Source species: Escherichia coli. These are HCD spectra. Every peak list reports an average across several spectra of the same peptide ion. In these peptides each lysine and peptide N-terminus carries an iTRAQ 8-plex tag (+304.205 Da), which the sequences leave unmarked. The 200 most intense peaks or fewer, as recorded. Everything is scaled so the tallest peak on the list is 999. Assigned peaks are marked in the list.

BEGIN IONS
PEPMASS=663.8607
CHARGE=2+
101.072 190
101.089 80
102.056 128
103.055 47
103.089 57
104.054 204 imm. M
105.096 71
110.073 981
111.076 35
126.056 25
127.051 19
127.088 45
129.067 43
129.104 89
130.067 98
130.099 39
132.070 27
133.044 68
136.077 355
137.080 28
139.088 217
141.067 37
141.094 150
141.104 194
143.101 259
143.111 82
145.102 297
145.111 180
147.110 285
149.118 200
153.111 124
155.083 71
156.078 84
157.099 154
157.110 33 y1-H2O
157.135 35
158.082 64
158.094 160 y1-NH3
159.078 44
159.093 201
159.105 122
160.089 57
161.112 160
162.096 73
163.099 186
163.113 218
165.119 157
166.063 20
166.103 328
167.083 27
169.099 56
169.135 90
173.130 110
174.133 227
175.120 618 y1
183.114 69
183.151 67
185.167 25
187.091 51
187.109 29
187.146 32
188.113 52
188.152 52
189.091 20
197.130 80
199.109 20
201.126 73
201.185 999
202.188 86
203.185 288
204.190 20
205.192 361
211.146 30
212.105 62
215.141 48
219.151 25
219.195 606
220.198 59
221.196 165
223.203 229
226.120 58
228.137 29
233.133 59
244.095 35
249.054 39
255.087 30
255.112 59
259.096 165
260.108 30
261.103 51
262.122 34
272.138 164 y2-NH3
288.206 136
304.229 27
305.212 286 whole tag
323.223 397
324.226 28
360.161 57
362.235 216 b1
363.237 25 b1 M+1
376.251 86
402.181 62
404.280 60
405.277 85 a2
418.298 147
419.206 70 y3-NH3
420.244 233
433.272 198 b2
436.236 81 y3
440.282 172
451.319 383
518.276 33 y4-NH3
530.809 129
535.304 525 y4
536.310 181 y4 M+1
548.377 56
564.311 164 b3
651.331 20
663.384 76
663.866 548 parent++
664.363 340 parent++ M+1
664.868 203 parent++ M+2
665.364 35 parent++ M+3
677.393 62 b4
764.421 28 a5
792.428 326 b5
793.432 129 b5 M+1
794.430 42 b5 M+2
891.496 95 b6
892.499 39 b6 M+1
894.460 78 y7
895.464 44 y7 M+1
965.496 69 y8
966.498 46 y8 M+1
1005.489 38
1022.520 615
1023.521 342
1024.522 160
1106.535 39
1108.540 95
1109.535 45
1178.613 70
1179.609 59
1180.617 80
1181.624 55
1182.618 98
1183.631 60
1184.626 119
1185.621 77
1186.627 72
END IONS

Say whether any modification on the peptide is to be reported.
No, none to report.

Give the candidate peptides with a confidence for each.
GAMLDVFNR
Confidence: 0.99

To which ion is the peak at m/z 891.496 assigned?
m/z 891.496 is b6: the first 6 residues (GAMLDV), charge 1+.

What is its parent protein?
Glyoxylate/hydroxypyruvate reductase A (ghrA, P75913), residues 247 to 255.

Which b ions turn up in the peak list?
b1, b2, b3, b4, b5 and b6.

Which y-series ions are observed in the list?
y1, y3, y4, y7 and y8.